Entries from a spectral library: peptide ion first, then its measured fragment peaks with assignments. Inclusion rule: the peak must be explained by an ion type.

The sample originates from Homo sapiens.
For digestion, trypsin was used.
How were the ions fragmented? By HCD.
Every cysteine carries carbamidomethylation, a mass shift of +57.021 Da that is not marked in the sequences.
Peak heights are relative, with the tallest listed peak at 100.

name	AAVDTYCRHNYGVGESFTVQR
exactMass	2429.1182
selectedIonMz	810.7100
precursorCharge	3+
# Ion m/z;Rel. Int. [%];annotation
1095.499;100;y18^2 M+1
923.463;65;y8
136.076;52;Y immonium
1094.993;48;y18^2
594.762;40;b10^2
143.118;36;int AV-28
1079.538;34;y10
115.087;32;a2
143.082;31;b2
1074.482;30;b9
110.072;30;H immonium
175.119;28;y1
171.113;17;int AV
1022.519;16;y9
986.951;16;y16^2
905.416;16;y15^2
120.081;14;F immonium
1037.479;14;y17^2
704.805;14;b12^2
737.395;13;y6
Assignment confidence: confident

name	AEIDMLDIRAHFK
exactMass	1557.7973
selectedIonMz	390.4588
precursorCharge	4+
# Ion m/z;Rel. Int. [%];annotation
173.094;100;a2
201.089;84;b2
386.238;80;y6^2
478.292;70;int IRAH
129.103;66;y1-18
294.184;51;y2
120.082;51;F immonium
219.082;40;int DM-28
147.114;37;y1
130.087;30;y1-17
247.077;28;int DM
771.469;28;y6
443.752;26;y7^2
429.201;24;b4
229.120;22;int ID
500.294;22;y8^2
201.125;20;int ID-28
276.173;20;y2-18
886.494;18;y7
623.330;17;y10^2
565.815;15;y9^2
360.162;13;int IDM
Assignment confidence: confident